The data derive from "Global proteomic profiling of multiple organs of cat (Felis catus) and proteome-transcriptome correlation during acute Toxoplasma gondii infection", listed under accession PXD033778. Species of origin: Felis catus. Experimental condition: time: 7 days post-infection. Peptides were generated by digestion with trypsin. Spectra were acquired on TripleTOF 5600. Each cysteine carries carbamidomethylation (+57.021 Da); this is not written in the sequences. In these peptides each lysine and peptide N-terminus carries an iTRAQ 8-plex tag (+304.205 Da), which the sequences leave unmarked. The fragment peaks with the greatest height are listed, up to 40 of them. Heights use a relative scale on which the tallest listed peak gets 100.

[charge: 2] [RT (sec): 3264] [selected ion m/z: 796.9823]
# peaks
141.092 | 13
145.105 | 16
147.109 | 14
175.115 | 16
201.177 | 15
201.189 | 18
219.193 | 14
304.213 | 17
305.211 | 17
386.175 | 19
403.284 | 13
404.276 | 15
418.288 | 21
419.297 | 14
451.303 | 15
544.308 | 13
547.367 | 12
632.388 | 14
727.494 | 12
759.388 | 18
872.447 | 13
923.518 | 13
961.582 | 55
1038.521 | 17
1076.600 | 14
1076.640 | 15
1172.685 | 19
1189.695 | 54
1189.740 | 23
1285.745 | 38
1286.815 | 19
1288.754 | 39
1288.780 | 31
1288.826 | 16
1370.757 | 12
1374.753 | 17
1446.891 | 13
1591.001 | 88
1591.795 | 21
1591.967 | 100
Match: VLDAYGLLGVLR - 90%
Error: -6.5 ppm
Intensity explained: 23%
From protein: phosphoinositide 5-phosphatase (SYNJ1, A0ABI7XMD3)
Location: 56-67
Organism: Felis catus
Precursor neutral mass: 1591.950 Da
Assigned peaks:
961.582 y9
1189.695 y11
1172.685 y11-NH3
305.211 whole tag
404.276 b1
632.388 b3
1076.600 y10
923.518 b6
727.494 y7